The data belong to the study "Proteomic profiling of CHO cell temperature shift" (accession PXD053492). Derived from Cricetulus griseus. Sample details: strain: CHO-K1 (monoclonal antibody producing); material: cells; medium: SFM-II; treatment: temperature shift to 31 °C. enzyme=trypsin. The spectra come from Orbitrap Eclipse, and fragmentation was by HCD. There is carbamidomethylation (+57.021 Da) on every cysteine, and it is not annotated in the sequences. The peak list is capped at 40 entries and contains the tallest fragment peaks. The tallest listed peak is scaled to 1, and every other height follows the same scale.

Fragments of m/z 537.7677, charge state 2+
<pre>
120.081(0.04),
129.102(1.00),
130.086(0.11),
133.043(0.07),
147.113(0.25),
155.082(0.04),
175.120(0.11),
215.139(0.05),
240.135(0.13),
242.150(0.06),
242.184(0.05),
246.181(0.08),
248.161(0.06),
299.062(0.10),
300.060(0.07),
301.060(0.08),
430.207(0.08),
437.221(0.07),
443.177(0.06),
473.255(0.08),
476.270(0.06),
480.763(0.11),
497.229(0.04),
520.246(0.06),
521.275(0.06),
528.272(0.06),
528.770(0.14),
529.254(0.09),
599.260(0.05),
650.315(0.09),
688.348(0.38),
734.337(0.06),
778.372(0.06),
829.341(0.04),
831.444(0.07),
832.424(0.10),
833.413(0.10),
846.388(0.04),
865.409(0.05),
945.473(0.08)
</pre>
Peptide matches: {"[Acetyl]-SEKPDTEVK": "99%"}
Chemical formula: C45H75N11O19 | Matched intensity: 56% | Backbone bonds with an ion: 5 of 8 | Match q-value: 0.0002 | Source protein: tRNA (uracil-5-)-methyltransferase homolog A (Trmt2a, G3HEQ2) | Observed mass: 1073.521 Da | Order not shown by the fragments: E2-K3, P4-D5, T6-E7
Ions assigned: 147.113 = y1, 246.181 = y2, 476.270 = y4, 688.348 = y6, 945.473 = y8, 473.255 = y8²⁺, 599.260 = b5, 829.341 = b7, 129.102 = y1-H2O, 130.086 = y1-NH3, 528.770 = parent-H2O²⁺, 529.254 = parent-NH3²⁺, 443.177 = int. PDTE